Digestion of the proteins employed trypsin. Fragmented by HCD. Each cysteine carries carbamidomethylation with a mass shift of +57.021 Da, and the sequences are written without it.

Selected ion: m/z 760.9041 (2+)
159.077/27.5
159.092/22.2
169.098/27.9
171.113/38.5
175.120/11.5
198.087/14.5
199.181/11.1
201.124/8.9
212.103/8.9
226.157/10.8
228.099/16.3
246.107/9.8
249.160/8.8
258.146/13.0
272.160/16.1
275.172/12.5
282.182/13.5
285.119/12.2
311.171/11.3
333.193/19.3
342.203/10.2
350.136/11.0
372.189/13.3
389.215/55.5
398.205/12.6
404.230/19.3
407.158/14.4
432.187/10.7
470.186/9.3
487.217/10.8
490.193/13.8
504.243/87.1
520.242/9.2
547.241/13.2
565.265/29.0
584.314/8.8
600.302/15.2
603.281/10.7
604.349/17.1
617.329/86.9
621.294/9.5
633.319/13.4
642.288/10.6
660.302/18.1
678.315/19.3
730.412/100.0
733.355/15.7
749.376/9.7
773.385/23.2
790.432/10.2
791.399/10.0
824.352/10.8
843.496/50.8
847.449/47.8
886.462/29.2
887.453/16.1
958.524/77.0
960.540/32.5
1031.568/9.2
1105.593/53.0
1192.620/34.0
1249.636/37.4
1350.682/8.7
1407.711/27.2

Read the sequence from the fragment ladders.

Since the precursor at m/z 760.9041 has charge 2+, its neutral mass is 1519.794 Da.

y ions, from the C-terminus, starting at water plus a proton (19.018):
y2 275.172: +256.154 = a mass that would fit K + Q
y3 389.215: +114.043 = N
y4 504.243: +115.028 = D
y5 617.329: +113.086 = L/I
y6 730.412: +113.083 = L/I
y7 843.496: +113.084 = L/I
y8 958.524: +115.028 = D
y9 1105.593: +147.069 = F
y10 1192.620: +87.027 = S
y11 1249.636: +57.016 = G
y12 1350.682: +101.046 = T
y13 1407.711: +57.029 = G
Spacing between the final y ion and MH+: 113.09 = L/I

Starting from a proton (1.007), the b series reads from the N-terminus:
b2 171.113: +170.106 = a mass that would fit A + V, or G + L/I
b3 272.160: +101.047 = T
b? 678.315: +406.155 = an open gap
b? 791.399: +113.084 = L/I

Combined: LGTGSFDLLLDN<gap 256.154>. These steps give only the mass of each gap. L stands for leucine or isoleucine, which have the same mass.

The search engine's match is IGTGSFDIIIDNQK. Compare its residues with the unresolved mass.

256.154 Da is QK, whose residues add up to 256.154.
Its calculated mass is 1519.788 Da, and the precursor gives 1519.794.

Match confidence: 0.99
Peak assignments:
| m/z | ion |
|---|---|
| 275.172 | y2 +QK |
| 389.215 | y3 +N |
| 504.243 | y4 +D |
| 617.329 | y5 +I |
| 730.412 | y6 +I |
| 843.496 | y7 +I |
| 958.524 | y8 +D |
| 1105.593 | y9 +F |
| 1192.620 | y10 +S |
| 1249.636 | y11 +G |
| 1350.682 | y12 +T |
| 1407.711 | y13 +G |
| 171.113 | b2 +IG |
| 272.160 | b3 +T |
| 678.315 | b7 |
| 791.399 | b8 +I |
| 258.146 | y2-NH3 |
| 372.189 | y3-NH3 |
| 487.217 | y4-NH3 |
| 600.302 | y5-NH3 |
| 311.171 | b4-H2O |
| 398.205 | b5-H2O |
| 660.302 | b7-H2O |
| 773.385 | b8-H2O |
| 886.462 | b9-H2O |
| 159.077 | internal-GT |
| 228.099 | internal-TGS-H2O |
| 246.107 | internal-TGS |
| 342.203 | internal-DII |
| 350.136 | internal-SFD |
| 407.158 | internal-GSFD |